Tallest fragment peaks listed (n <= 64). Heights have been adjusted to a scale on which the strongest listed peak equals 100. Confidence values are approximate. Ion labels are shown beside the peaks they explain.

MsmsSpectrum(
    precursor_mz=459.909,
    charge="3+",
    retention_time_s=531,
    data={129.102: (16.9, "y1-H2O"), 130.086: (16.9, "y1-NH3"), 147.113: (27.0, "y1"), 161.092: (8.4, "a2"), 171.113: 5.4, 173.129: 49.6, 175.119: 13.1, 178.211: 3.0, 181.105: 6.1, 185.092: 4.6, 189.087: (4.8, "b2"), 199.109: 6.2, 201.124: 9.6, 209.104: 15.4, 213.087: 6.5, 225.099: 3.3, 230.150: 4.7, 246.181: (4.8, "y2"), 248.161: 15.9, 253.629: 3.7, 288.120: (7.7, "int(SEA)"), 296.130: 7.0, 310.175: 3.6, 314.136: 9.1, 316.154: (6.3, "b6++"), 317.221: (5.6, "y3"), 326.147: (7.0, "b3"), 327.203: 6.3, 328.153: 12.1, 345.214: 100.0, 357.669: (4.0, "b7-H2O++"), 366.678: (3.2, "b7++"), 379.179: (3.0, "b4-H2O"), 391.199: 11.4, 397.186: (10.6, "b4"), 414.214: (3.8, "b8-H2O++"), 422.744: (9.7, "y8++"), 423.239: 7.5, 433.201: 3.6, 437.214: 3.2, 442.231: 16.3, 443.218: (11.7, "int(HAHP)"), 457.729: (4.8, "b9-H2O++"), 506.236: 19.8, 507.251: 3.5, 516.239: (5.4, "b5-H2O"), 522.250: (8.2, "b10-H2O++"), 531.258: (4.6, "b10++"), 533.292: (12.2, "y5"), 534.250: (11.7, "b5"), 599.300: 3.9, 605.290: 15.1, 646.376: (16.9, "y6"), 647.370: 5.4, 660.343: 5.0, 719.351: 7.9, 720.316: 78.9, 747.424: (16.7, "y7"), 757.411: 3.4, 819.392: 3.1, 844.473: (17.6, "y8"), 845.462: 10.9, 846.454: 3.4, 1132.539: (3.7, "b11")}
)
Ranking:
- TSHAHPTLSEAVK, probability 99%
PTMs: none | Formula: C59H96N18O20 | Theoretical neutral mass: 1376.7048 Da | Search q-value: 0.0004 | Protein match: Uncharacterized protein (I4F81_012605, A0ACC3CJ65) | Location: 796-808 | Observed mass: 1376.705 Da | Residues whose order the peaks leave open: T1-S2, S9-E10

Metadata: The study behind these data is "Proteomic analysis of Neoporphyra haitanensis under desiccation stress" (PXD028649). Sampled organism(s): Pyropia haitanensis. Experimental condition: material: thalli; treatment: desiccation to 5% relative water content. Digestion enzyme: trypsin. Acquisition: HCD on Orbitrap Fusion Lumos.